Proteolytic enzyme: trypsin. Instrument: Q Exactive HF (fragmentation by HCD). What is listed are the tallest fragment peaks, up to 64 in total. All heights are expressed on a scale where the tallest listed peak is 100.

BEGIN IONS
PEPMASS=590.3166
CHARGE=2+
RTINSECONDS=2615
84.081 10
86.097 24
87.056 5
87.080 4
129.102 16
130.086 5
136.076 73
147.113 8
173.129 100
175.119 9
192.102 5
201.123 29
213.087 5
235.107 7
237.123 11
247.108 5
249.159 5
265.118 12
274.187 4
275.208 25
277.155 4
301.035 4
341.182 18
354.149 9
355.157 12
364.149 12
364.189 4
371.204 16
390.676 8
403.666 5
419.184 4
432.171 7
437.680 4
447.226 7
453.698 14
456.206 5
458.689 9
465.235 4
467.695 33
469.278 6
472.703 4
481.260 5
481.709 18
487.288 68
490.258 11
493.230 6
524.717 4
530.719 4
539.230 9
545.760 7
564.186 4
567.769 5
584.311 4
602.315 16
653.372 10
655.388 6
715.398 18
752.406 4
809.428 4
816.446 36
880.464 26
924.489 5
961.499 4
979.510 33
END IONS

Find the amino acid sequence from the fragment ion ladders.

Taking the precursor at m/z 590.3166 with its charge of 2+, we get a neutral mass of 1178.619 Da.

y-ion series, C-terminus onward, starting at 19.018 (water plus a proton):
y1 147.113: +128.095 = K
y2 275.208: +128.095 = K
y4 487.288: +212.080 = a gap that may be D + P (this step gives no order)
y5 602.315: +115.027 = D
y6 715.398: +113.083 = L/I
y7 816.446: +101.048 = T
y8 979.510: +163.064 = Y
From the end of the y ladder to the whole peptide (MH+): 200.12 = a gap that may be L/I + S, or T + V (this step gives no order)

In the b series, reading runs from the N-terminus and begins at a proton (1.007):
b2 201.123: +200.116 = a gap that may be L/I + S, or T + V (this step gives no order)
b3 364.189: +163.066 = Y
b4 465.235: +101.046 = T

Partial sequence: {200.116}YTLD{212.080}KK. L = Leu or Ile.

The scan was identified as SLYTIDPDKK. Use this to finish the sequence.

200.116 = SL (calculated 200.116)
212.080 = PD (calculated 212.080)
Whole peptide: calculated 1178.618 Da, measured 1178.619.

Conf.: 99%
Matched peaks:
ion	m/z
y1	147.113
y2	275.208
y4	487.288
y5	602.315
y6	715.398
y7	816.446
y8	979.510
y8^2	490.258
b2	201.123
b3	364.189
b4	465.235
y1-H2O	129.102
y1-NH3	130.086
y4-H2O	469.278
y8-H2O	961.499
b4-H2O	447.226
a2	173.129
int. DP	213.087
int. YT-CO	237.123
int. YT-H2O	247.108
int. LY-CO	249.159
int. YT	265.118
int. LY	277.155
int. PDK	341.182
int. DPDK	456.206
int. YTID	493.230
immonium K-NH3	84.081
immonium L/I	86.097
immonium Y	136.076